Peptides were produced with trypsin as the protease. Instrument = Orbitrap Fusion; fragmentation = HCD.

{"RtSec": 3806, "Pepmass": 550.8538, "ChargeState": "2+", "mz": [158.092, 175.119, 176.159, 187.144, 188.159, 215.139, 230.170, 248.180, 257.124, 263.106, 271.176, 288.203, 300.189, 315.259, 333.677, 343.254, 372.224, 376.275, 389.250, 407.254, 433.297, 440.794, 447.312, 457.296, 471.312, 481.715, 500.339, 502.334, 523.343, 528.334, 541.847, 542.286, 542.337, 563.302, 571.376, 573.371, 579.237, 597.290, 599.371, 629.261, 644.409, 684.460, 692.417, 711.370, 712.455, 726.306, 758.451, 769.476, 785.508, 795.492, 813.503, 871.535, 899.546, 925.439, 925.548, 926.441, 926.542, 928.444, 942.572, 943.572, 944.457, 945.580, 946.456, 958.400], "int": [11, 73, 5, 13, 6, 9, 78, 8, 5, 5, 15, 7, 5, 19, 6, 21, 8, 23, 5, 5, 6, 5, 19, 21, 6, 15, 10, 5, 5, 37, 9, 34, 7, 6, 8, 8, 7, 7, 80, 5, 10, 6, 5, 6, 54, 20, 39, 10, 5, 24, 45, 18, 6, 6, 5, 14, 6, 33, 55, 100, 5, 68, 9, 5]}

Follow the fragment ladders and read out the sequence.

The precursor's neutral mass is 1099.693 Da, given m/z 550.8538 and charge 2+.

y series, reading in from the C-terminus, initial value water plus a proton (19.018):
y1 175.119: +156.101 = R
y2 288.203: +113.084 = L/I
y3 389.250: +101.047 = T
y4 502.334: +113.084 = L/I
y5 573.371: +71.037 = A
y6 644.409: +71.038 = A
y7 758.451: +114.042 = N
From the end of the y ladder to the whole peptide (MH+): 342.25 = L/I with the terminal +229.16

Reading the b ions from the N-terminus, with a proton (1.007) as the start:
b1 343.254: +342.247 = L/I with the terminal +229.16
b2 457.296: +114.042 = N
b3 528.334: +71.038 = A
b4 599.371: +71.037 = A
b5 712.455: +113.084 = L/I
b6 813.503: +101.048 = T
From the end of the b ladder to the whole peptide (MH+, less water): 269.19 = a gap that fits L/I + R (order open)

Peptide: (tmt)-LNAALTIR | calculated mass: 1099.692 Da. The ladders do not distinguish L from I.

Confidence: near certain, 99%
Fragment matches:
- y1-NH3, 158.092
- y1, 175.119
- internal LT-CO, 187.144
- internal LT, 215.139
- cleaved tag, 230.170
- internal NAA, 257.124
- y2-NH3, 271.176
- y2, 288.203
- a1, 315.259
- b1, 343.254
- y3-NH3, 372.224
- y3, 389.250
- b2, 457.296
- a3, 500.339
- y4, 502.334
- b3, 528.334
- p-H2O^2, 541.847
- p-NH3^2, 542.337
- a4, 571.376
- y5, 573.371
- b4, 599.371
- y6, 644.409
- a5, 684.460
- b5, 712.455
- y7, 758.451
- a6, 785.508
- b6-H2O, 795.492
- b6, 813.503